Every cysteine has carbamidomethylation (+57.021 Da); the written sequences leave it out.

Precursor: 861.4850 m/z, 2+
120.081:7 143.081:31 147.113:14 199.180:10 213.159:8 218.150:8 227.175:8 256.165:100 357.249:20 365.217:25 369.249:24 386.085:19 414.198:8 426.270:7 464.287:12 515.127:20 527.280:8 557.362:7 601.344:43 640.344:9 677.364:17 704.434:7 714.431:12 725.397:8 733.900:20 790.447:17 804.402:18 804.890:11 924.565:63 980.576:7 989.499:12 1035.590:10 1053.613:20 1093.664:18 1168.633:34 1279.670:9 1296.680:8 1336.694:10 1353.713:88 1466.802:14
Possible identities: {"[+43.0058]-VLLGQDEPLIHVFAK": "confident"}
PTMs: carbamylation on the N-terminus
Molecular formula: C80H128N20O22
Matched intensity: 78%
Cleavages seen: 13 of 14
Protein match: Proteasome assembly chaperone 3 (PSMG3, Q9BT73)
Position in protein: 66-80
Neutral mass: 1720.955 Da
Order not fixed by the main ion series: P8-L9
Interpreted peaks:
mz,ion
120.081,immonium F
143.081,b1
147.113,y1
199.180,LL-CO internal
218.150,y2
227.175,LL internal
256.165,b2
365.217,y3
369.249,b3
414.198,LGQD internal
426.270,b4
464.287,y4
601.344,y5
677.364,y12++
714.431,y6
733.900,y13++
790.447,y14++
924.565,y8
1035.590,y9-H2O
1053.613,y9
1168.633,y10
1279.670,y11-NH3
1296.680,y11
1336.694,y12-NH3
1353.713,y12
1466.802,y13

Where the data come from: The sample analysed here came from Homo sapiens. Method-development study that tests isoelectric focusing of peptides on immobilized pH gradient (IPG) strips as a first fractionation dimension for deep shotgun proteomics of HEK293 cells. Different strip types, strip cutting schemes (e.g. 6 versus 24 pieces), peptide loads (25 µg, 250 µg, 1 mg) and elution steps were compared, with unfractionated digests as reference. Sample conditions: run type: fraction series; strain: HEK293; material: cells; fraction: 08. The proteins underwent trypsin digestion. The data were collected using HCD fragmentation.